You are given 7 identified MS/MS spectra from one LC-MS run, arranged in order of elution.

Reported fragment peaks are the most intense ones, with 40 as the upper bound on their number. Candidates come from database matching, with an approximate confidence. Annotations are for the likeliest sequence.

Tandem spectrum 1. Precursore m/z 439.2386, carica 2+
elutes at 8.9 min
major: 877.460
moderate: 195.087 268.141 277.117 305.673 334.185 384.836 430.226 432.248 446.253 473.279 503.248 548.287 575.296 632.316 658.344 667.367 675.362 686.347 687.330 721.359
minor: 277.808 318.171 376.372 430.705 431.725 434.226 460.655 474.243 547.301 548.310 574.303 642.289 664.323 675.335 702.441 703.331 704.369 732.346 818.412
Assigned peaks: {"503.248": "y5", "574.303": "y6 +A", "721.359": "y7 +F", "446.253": "b4", "575.296": "b5 +E", "632.316": "b6 +G", "547.301": "a5", "430.226": "parent-18^2+", "877.460": "parent"}
Possible identities:
#1 RFAAEGAR - 99%
Calculated monoisotopic mass: 876.4566 Da; Backbone bonds with an ion: 6 of 7; Source protein: Oxidoreductase, short-chain dehydrogenase/reductase family (BruAb2_0455, Q578Q6); Residues: 25-32

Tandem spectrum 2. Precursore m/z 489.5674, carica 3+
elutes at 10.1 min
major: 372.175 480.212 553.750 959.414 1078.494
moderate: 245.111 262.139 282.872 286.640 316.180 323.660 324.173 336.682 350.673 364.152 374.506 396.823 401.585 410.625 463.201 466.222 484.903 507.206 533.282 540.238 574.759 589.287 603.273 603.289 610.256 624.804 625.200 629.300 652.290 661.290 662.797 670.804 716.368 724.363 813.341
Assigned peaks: {"262.139": "y2 +DK", "724.363": "y6", "372.175": "b6^2+", "959.414": "b8 +SE", "480.212": "b8^2+", "553.750": "b9^2+ +F", "603.273": "b10^2+ +V", "245.111": "y2-17", "813.341": "b7-17", "652.290": "b11-17^2+", "364.152": "internal SEF"}
Possible identities:
#1 GREERDSEFVDK - 90%
Calculated monoisotopic mass: 1465.6797 Da; Backbone bonds with an ion: 4 of 11; Source protein: Small ribosomal subunit protein uS5 (rpsE, Q57CS5); Residues: 12-23

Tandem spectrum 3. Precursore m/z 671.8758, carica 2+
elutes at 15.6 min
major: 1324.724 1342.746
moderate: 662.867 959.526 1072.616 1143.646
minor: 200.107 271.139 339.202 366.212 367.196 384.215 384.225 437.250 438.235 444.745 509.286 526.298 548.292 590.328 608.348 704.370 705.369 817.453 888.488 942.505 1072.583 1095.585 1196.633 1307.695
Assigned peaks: {"590.328": "y5", "704.370": "y6 +N", "817.453": "y7 +I", "888.488": "y8 +A", "444.745": "y8^2+", "959.526": "y9 +A", "1072.616": "y10 +I", "1143.646": "y11 +A", "200.107": "b2 +QA", "271.139": "b3 +A", "384.225": "b4 +I", "526.298": "b6 +AA", "1095.585": "b11", "548.292": "b11^2+", "1196.633": "b12 +T", "942.505": "y9-17", "366.212": "b4-18", "367.196": "b4-17", "437.250": "b5-18", "438.235": "b5-17", "662.867": "parent-18^2+", "1342.746": "parent"}
Possible identities:
#1 QAAIAAINRGETK - 99%
Calculated monoisotopic mass: 1341.7365 Da; Backbone bonds with an ion: 9 of 12; Source protein: Aminotransferase (aspC, Q57C18); Residues: 51-63

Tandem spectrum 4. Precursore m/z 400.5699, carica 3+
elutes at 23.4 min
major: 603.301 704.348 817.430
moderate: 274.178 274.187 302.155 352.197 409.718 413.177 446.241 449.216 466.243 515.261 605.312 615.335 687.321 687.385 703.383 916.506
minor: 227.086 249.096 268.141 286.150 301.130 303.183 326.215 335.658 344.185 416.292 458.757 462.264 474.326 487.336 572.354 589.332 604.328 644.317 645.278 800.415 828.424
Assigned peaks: {"303.183": "y2 +QR", "466.243": "y3 +Y", "603.301": "y4 +H", "302.155": "y4^2+", "704.348": "y5 +T", "817.430": "y6 +I", "916.506": "y7 +V", "458.757": "y7^2+", "286.150": "y2-17", "449.216": "y3-17", "687.321": "y5-17", "800.415": "y6-17", "301.130": "internal HY", "352.197": "internal ITH", "515.261": "internal ITHY"}
Possible identities:
#1 AVIVITHYQR - 99%
Calculated monoisotopic mass: 1198.6822 Da; Backbone bonds with an ion: 6 of 9; Source protein: ABC transporter, ATP-binding protein (BruAb1_0941, Q57DH9); Residues: 199-208

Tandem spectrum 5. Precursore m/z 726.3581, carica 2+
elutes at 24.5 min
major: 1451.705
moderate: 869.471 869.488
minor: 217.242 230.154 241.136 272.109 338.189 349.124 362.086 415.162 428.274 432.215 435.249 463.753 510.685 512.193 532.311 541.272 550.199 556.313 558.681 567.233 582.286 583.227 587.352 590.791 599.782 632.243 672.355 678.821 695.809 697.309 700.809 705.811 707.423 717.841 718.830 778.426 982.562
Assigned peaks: {"587.352": "y5", "869.488": "y8 +PQG", "435.249": "y8^2+", "982.562": "y9 +I", "583.227": "b5", "717.841": "parent-17^2+", "1451.705": "parent"}
Possible identities:
#1 HGDC[Carbamidomethyl]IPQGVLAER - 90%
Calculated monoisotopic mass: 1450.6987 Da; Backbone bonds with an ion: 3 of 12; Source protein: Transcriptional regulator, MarR family (BruAb2_0471, Q578P1); Residues: 46-58

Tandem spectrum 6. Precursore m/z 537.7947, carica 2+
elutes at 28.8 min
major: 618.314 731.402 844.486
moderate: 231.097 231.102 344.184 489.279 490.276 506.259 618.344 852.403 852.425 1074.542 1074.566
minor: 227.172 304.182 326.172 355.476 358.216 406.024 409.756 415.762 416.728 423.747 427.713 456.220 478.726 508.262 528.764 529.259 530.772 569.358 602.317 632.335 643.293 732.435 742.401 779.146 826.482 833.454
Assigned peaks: {"489.279": "y5", "618.314": "y6 +E", "731.402": "y7 +L", "844.486": "y8 +L", "231.097": "b2 +TE", "344.184": "b3 +L", "826.482": "y8-18", "326.172": "b3-18", "227.172": "internal LL"}
Possible identities:
#1 TELLESVAGR - 90%
Calculated monoisotopic mass: 1073.5717 Da; Backbone bonds with an ion: 4 of 9; Source protein: RbsA-3, ribose ABC transporter, ATP-binding protein (rbsA-3, Q578Y2); Residues: 310-319

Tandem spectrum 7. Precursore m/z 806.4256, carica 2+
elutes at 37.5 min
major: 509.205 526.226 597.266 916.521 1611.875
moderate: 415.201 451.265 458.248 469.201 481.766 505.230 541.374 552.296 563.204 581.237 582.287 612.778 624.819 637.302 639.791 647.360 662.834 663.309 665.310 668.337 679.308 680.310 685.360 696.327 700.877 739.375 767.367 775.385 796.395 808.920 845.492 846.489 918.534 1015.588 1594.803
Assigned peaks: {"845.492": "y8", "916.521": "y9 +A", "1015.588": "y10 +V", "700.877": "y14^2+", "526.226": "b5", "597.266": "b6 +A", "696.327": "b7 +V", "767.367": "b8 +A", "679.308": "b7-17", "668.337": "a7", "739.375": "a8", "582.287": "internal PENAAV"}
Possible identities:
#1 NPENAAVAATTGLLNR - 90%
Calculated monoisotopic mass: 1610.8376 Da; Backbone bonds with an ion: 5 of 15; Source protein: Protease HtpX homolog (htpX, Q57B74); Residues: 103-118

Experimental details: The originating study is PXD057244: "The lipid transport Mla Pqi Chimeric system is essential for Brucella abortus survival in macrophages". The biological material was derived from Brucella abortus. Experimental condition: material: cell lysate; extract: Strep-tag affinity pull-down of MpcA (MagStrep XT beads). Proteolysis: trypsin. For these measurements the instrument was timsTOF Pro.